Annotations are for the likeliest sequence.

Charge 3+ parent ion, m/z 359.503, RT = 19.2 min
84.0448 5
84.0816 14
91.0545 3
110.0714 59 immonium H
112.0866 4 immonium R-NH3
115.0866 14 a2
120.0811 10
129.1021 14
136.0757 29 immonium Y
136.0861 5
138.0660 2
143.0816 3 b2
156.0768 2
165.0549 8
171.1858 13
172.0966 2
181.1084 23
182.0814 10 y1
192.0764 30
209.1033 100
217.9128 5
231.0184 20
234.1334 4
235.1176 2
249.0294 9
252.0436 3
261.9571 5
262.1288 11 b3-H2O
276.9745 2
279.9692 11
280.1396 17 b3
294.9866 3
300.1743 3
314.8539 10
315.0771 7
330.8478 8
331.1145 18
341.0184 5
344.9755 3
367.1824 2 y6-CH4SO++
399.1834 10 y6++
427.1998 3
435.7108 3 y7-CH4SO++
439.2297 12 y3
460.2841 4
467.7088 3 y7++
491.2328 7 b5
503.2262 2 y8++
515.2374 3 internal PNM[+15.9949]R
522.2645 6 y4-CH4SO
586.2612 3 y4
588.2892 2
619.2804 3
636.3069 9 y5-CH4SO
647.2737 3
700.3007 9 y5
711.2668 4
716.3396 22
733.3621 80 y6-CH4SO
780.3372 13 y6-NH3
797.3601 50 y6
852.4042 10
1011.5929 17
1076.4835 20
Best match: AAHPNM[+15.9949]RTY
Chance of being right: 99%
Alternatives: -
PTMs: oxidation on M6
Chemical formula: C45H69N15O14S
Theoretical neutral mass: 1075.4869 Da
Explained intensity: 45%
Backbone bonds with an ion: 7 of 8
Protein: Pleckstrin homology domain-containing family A member 5 (PLEKHA5, Q9HAU0)
Neutral mass: 1075.487 Da
Order taken from the database: R7-T8

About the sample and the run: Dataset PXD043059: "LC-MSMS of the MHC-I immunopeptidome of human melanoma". Species sampled: Homo sapiens. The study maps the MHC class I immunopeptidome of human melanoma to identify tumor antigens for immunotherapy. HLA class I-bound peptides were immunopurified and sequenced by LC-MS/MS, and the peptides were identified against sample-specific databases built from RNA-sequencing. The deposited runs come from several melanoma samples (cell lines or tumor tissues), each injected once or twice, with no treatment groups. The sample: extract: MHC class I immunoprecipitated peptides. Digestion enzyme: none used. Note that the instrument was orbitrap.